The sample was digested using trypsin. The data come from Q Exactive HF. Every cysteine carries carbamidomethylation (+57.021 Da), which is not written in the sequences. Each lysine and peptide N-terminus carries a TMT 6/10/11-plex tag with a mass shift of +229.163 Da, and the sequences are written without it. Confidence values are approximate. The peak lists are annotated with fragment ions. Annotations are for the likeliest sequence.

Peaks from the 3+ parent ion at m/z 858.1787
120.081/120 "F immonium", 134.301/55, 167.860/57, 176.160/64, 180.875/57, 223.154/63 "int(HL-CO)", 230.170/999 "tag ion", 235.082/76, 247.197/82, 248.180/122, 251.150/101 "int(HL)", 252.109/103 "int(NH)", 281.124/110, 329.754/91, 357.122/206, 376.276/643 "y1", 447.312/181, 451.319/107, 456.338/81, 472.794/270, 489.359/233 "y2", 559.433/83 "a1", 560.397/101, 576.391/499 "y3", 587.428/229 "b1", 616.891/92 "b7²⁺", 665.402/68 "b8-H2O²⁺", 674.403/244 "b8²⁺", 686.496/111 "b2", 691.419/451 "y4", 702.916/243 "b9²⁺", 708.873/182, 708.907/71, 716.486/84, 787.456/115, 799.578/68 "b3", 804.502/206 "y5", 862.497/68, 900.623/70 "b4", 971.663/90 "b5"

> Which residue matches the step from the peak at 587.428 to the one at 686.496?
A residue mass of 99.068, that of valine (V), matches the observed gap of 99.068.

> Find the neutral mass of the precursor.
In daltons, 2571.514, from (m/z − 1.00728) × 3.

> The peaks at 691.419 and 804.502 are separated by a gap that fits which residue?
The residue mass of leucine or isoleucine (L/I) is 113.084, which matches the gap of 113.083.

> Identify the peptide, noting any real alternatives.
KVITAFNDGLNHLDSLK [90%]

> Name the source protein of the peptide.
Hemoglobin subunit beta-1 (Hbb-b1, P02088), residues 67 to 83 (other genes whose proteins hold it: 2).